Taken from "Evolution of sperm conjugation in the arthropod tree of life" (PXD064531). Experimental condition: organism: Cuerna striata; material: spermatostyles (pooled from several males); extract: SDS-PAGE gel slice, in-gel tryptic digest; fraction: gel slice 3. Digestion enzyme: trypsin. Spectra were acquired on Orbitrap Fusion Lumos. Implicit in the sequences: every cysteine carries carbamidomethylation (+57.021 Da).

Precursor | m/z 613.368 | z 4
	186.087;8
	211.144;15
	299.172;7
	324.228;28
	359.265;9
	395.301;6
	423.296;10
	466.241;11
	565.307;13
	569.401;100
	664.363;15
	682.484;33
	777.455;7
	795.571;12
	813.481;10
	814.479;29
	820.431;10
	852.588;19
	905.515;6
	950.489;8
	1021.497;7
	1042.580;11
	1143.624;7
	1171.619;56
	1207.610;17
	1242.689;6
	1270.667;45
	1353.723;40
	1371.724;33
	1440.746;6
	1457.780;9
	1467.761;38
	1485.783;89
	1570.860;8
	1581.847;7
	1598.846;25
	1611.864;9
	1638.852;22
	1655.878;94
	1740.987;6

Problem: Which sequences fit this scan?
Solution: VTQHVVIQHEVTNLGIIPLLVK
Certainty: confident

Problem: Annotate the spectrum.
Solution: 211.144 internal-IP, 324.228 internal-IIP, 359.265 y(3)+, 423.296 internal-PLLV, 466.241 b(4)+, 565.307 b(5)+, 569.401 y(5)+, 682.484 y(6)+, 777.455 b(7)+, 795.571 y(7)+, 852.588 y(8)+, 905.515 b(8)+, 1042.580 b(9)+, 1143.624 a(10)+, 1171.619 b(10)+, 1242.689 a(11)+, 1270.667 b(11)+, 1353.723 b(12)-H2O+, 1371.724 b(12)+, 1457.780 a(13)+, 1467.761 b(13)-H2O+, 1485.783 b(13)+, 1570.860 a(14)+, 1581.847 b(14)-NH3+, 1598.846 b(14)+, 1638.852 b(15)-NH3+, 1655.878 b(15)+

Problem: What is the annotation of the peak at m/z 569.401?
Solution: The peak at m/z 569.401 is y(5)+: the last 5 residues (PLLVK), charge 1+.

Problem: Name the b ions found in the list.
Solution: b4, b5, b7, b8, b9, b10, b11, b12, b13, b14 and b15.

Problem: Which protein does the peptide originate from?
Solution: Armadillo repeat-containing domain-containing protein (g.29960, A0A1B6GD36, Cuerna arida), residues 65 to 86.